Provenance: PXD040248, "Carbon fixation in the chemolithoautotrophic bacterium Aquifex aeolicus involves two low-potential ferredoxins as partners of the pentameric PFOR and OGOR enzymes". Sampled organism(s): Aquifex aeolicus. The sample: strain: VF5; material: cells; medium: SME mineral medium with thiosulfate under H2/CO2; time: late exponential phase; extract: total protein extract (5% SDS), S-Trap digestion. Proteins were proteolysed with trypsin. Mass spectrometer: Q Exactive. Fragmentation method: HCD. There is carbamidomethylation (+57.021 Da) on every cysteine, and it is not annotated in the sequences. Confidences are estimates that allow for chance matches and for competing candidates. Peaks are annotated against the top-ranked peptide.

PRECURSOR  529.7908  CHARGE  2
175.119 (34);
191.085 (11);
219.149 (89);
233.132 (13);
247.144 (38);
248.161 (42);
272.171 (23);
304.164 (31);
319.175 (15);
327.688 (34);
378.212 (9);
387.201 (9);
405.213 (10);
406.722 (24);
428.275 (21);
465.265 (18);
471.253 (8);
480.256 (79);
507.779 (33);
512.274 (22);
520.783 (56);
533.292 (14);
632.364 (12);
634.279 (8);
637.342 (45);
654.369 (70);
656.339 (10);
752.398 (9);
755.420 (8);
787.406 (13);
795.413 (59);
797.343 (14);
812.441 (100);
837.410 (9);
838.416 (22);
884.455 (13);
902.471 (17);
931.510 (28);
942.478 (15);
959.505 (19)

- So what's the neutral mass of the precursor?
  (m/z − 1.00728) × 2 = 1057.567 Da.

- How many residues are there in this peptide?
  Residues: 9.

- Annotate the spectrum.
  y1 +R 175.119 | y2 +P 272.171 | y3 +R 428.275 | y5 +PE 654.369 | y5^2 327.688 | y6 +T 755.420 | y6^2 378.212 | y7 +G 812.441 | y7^2 406.722 | y8 +F 959.505 | y8^2 480.256 | b2 +VF 247.144 | b3 +G 304.164 | b4 +T 405.213 | b7 +PER 787.406 | b8 +P 884.455 | y5-NH3 637.342 | y5-NH3^2 319.175 | y7-NH3 795.413 | y8-NH3 942.478 | y8-H2O^2 471.253 | b4-H2O 387.201 | a2 219.149 | precursor-H2O^2 520.783

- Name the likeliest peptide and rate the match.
  VFGTPERPR 99%

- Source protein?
  Large ribosomal subunit protein uL18 (rplR, O67564), residues 22 to 30.

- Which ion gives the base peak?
  At m/z 812.441 the ion is y7, which denotes the last 7 residues (GTPERPR), charge 1+.

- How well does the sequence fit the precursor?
  Theoretical m/z = 529.7907, thus error = +0.2 ppm.

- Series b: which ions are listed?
  b2, b3, b4, b7 and b8.